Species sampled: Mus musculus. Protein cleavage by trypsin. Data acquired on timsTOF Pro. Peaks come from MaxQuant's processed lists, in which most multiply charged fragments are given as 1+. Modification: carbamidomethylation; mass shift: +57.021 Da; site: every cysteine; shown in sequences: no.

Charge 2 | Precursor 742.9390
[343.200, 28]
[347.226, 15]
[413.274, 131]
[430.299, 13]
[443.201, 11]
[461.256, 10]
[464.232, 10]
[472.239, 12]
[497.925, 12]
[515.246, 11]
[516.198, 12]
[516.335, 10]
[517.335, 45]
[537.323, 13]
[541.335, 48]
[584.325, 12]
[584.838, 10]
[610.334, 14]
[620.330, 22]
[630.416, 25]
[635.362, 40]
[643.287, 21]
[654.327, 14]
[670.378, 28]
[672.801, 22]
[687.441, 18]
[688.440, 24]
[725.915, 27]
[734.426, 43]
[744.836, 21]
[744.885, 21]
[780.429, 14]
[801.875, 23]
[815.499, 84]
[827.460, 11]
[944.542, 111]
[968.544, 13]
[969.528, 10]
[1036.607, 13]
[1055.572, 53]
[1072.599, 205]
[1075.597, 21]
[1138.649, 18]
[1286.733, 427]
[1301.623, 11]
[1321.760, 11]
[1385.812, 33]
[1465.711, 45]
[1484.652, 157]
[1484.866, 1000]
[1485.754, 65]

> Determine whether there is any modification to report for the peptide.
Yes, the following: hydroxyisobutyrylation on K3.

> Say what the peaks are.
1484.866  prec
1286.733  y12
1072.599  y11
413.274  b3
944.542  y10
815.499  y9
1055.572  y11-NH3
541.335  b4
517.335  y5
734.426  prec-NH3(2+)
635.362  y12-NH3(2+)
1385.812  y13
343.200  internal-K[hydroxyisobutyryl]Q
670.378  b5
630.416  y6
687.441  y7
1138.649  b11
347.226  y3
780.429  b7-H2O
968.544  b9
472.239  internal-K[hydroxyisobutyryl]QE

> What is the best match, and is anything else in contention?
- VVK[hydroxyisobutyryl]QEAGGLGISIK [90%]

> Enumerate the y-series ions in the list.
y3, y5, y6, y7, y9, y10, y11, y12 and y13.

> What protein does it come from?
Beta-2-syntrophin (Sntb2, Q61235), residues 98 to 111.